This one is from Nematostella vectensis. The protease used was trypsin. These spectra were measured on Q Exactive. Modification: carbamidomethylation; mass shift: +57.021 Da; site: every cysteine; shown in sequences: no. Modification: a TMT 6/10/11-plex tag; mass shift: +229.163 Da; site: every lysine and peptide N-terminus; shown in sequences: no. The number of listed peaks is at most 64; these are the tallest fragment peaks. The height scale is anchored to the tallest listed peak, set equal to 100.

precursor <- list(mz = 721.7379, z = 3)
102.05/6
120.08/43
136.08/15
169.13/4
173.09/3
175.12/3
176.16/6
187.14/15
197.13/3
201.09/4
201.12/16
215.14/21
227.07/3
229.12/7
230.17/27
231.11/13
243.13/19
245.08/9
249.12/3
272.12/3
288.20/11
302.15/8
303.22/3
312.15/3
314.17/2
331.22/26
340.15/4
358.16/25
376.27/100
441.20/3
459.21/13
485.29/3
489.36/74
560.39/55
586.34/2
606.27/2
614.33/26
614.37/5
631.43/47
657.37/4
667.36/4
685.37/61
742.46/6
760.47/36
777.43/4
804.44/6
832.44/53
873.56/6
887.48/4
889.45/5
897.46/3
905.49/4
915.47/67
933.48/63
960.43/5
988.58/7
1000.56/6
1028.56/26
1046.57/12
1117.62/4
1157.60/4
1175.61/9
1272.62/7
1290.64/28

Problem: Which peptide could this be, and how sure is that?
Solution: TPGEAFTLEDIEAALK
Confidence in the match: almost certain, 99%

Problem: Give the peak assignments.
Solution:
- imm. E, 102.05
- imm. F, 120.08
- int(EA-CO), 173.09
- int(TL-CO), 187.14
- int(TL-H2O), 197.13
- int(EA), 201.09
- int(DI-CO), 201.12
- int(TL), 215.14
- int(ED-H2O), 227.07
- int(DI), 229.12
- cleaved tag, 230.17
- int(FT-H2O), 231.11
- int(LE), 243.13
- int(ED), 245.08
- int(FT), 249.12
- int(EAA), 272.12
- a1, 303.22
- int(IEA), 314.17
- b1, 331.22
- int(LED-H2O), 340.15
- int(LED), 358.16
- y1, 376.27
- int(TLED), 459.21
- b3, 485.29
- y2, 489.36
- y3, 560.39
- a4, 586.34
- b4, 614.33
- y4, 631.43
- y10-H2O^2, 657.37
- b5-H2O, 667.36
- b5, 685.37
- y5-H2O, 742.46
- y5, 760.47
- a6, 804.44
- b6, 832.44
- y6, 873.56
- a7, 905.49
- b7-H2O, 915.47
- b7, 933.48
- y7, 988.58
- b8-H2O, 1028.56
- b8, 1046.57
- y8, 1117.62
- b9-H2O, 1157.60
- b9, 1175.61
- b10-H2O, 1272.62
- b10, 1290.64